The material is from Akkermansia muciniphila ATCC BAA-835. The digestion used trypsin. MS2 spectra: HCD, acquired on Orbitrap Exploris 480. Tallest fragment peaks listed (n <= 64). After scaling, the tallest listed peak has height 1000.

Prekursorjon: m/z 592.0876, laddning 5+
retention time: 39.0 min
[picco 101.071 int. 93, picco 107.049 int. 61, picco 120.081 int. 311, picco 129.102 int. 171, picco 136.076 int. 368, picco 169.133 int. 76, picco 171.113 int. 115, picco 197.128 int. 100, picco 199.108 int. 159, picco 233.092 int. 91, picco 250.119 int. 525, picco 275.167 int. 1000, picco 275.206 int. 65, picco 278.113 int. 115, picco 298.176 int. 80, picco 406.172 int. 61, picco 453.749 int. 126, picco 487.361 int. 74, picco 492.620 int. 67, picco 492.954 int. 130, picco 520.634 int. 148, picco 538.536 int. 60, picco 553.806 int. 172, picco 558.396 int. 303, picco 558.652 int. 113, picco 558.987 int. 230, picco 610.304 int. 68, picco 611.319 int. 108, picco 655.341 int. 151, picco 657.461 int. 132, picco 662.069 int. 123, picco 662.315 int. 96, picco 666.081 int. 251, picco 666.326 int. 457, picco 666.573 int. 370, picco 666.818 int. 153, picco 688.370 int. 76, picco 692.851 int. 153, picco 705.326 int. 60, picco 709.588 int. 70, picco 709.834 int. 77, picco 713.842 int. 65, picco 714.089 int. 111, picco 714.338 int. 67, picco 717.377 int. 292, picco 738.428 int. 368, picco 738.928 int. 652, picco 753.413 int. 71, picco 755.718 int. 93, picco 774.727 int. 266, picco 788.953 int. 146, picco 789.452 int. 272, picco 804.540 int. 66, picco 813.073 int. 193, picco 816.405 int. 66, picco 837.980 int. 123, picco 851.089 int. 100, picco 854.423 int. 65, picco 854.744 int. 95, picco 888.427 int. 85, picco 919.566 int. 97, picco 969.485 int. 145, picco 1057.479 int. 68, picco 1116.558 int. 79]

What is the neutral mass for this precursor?
By the relation M = (m/z − 1.00728) × 5, M is 2955.402 Da.

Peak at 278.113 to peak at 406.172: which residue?
The peaks are 128.059 apart, matching glutamine (Q) with residue mass 128.059.

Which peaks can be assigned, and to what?
275.167 → y4(2+)
453.749 → y8(2+)
553.806 → y10(2+) +TV
611.319 → y11(2+) +D
692.851 → y12(2+) +Y
655.341 → y16(3+)
688.370 → y17(3+) +V
717.377 → y18(3+) +S
755.718 → y19(3+) +D
774.727 → y20(3+) +G
813.073 → y21(3+) +D
851.089 → y22(3+) +N
278.113 → b2 +NY
406.172 → b3 +Q
250.119 → a2
101.071 → imm(Q)
120.081 → imm(F)
136.076 → imm(Y)

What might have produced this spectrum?
* NYQNDGDSVYRLFYDTVKGGDFRAR, probability 99%
Likely co-fragmented peptide: VPTPTGSLTDFVAVLKK, charge 3, m/z 591.68; its peaks: b2 197.128, y2 275.206, b3 298.176, y4 487.361, y5 558.396, y6 657.461, b8 753.413, y8 919.566, b10 969.485, b11 1116.558